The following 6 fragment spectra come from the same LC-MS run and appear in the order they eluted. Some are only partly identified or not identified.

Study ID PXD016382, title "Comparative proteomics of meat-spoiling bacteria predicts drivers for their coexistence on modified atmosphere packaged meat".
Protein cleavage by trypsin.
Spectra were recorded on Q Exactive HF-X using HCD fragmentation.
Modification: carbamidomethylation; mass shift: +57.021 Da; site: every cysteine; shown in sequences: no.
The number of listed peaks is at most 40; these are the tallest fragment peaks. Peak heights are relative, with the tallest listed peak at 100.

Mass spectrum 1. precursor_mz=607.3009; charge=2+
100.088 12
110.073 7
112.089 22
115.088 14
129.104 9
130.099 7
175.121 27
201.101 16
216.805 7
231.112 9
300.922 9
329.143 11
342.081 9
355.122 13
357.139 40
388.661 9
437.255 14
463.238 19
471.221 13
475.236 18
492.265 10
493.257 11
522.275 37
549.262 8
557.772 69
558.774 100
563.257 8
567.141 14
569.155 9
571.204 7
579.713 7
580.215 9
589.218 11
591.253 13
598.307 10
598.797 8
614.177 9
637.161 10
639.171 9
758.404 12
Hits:
1. EMTHFVHGQK	0.60
Peak annotations:
mz,ion
129.10,y1-H2O
110.07,imm. H

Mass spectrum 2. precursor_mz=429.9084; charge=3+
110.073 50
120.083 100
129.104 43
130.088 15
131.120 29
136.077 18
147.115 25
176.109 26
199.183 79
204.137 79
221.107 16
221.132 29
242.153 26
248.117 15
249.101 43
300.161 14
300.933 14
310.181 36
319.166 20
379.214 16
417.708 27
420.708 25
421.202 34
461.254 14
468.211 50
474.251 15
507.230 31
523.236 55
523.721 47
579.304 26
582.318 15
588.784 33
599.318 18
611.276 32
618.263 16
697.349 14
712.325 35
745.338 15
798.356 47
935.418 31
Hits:
1. LQVLHDHGVNR	0.90
Molecular formula: C55H90N20O16
Bond coverage: 5 of 10
From protein: Heme chaperone HemW (hemW, A0AAW9JR88)
Position in protein: 104-114
Residues whose order the peaks leave open: L1-Q2, H7-R11
Peak annotations:
mz,ion
582.32,y5
697.35,y6 +D
417.71,y7++ +H
474.25,y8++ +L
242.15,b2 +LQ
579.30,y10-NH3++
110.07,imm. H
Probably co-isolated: IIQHYQGMDGK (3+), giving y1 147.12, y2 204.14, y3 319.17, y5 507.23, y7 798.36, y8 935.42

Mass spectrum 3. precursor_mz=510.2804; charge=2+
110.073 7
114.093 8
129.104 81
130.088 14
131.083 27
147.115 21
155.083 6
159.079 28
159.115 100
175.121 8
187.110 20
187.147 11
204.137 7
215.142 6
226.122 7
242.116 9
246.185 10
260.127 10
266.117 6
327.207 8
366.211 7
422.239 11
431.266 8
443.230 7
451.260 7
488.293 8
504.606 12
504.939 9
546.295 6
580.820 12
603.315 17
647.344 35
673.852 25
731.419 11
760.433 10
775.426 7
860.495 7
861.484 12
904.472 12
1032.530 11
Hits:
1. TGTITDGNLK	0.99
Molecular formula: C42H74N12O17
Bond coverage: 6 of 9
From protein: Cation-translocating P-type ATPase (RAK27_15410, A0AAW9K943)
Position in protein: 302-311
Residues whose order the peaks leave open: T1-G2, G7-L9
Peak annotations:
mz,ion
147.12,y1 +K
431.27,y4 +GNL
546.30,y5 +D
647.34,y6 +T
760.43,y7 +I
861.48,y8 +T
159.08,b2 +TG
260.13,b3 +T
129.10,y1-H2O
130.09,y1-NH3
422.24,y8-H2O++
242.12,b3-H2O
131.08,a2

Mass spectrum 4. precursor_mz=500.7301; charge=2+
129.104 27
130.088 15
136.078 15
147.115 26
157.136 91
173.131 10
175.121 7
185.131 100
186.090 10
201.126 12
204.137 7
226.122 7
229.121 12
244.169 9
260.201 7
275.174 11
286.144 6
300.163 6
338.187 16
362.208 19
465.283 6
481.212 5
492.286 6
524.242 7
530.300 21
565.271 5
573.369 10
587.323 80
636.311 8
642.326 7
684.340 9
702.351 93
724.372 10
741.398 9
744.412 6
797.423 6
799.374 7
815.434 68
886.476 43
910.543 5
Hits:
1. EM[+15.9949]SLADYR	0.90
Molecular formula: C41H65N11O16S
Bond coverage: 4 of 7
From protein: Isoleucine--tRNA ligase (ileS, A0AAW9KAK8)
Position in protein: 114-121
Residues whose order the peaks leave open: E1-M2, S3-L4, A5-D6
Peak annotations:
mz,ion
175.12,y1 +R
338.19,y2 +Y
524.24,y4 +AD
724.37,y6 +SL
136.08,imm. Y

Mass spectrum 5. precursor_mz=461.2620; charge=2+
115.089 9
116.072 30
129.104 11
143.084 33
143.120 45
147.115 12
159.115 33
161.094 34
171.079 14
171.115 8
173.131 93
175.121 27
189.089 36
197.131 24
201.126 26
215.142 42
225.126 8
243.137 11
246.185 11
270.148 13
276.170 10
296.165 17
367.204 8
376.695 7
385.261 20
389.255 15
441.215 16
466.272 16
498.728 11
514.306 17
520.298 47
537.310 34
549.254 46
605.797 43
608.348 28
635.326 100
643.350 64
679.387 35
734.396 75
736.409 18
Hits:
1. ELAAAGYVK	0.99
Molecular formula: C42H68N10O13
Bond coverage: 6 of 8
From protein: Lipid II isoglutaminyl synthase (glutamine-hydrolyzing) subunit MurT (murT, A0AAW9K1L7)
Position in protein: 438-446
Residues whose order the peaks leave open: E1-L2, G6-Y7
Peak annotations:
mz,ion
147.12,y1 +K
246.19,y2 +V
466.27,y4 +GY
537.31,y5 +A
608.35,y6 +A
679.39,y7 +A
243.14,b2 +EL
129.10,y1-H2O
225.13,b2-H2O
296.17,b3-H2O
367.20,b4-H2O
215.14,a2

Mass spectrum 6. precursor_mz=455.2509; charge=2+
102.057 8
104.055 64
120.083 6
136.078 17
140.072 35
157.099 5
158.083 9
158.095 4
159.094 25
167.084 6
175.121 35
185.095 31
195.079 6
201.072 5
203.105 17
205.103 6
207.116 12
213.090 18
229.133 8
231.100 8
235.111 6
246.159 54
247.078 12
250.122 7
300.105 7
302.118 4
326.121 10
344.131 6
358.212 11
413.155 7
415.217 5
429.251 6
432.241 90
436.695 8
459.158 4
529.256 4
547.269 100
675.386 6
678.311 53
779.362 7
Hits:
1. YAFVAPNK	0.90
Molecular formula: C44H64N10O11
Bond coverage: 3 of 7
From protein: Cd(2+)-exporting ATPase (RAK27_01895, A0AAW9K528)
Position in protein: 386-393
Residues whose order the peaks leave open: Y1-A2, F3-V4, P6-K8
Peak annotations:
mz,ion
358.21,y3 +PNK
429.25,y4 +A
675.39,y6 +FV
235.11,b2 +YA
207.12,a2
120.08,imm. F
136.08,imm. Y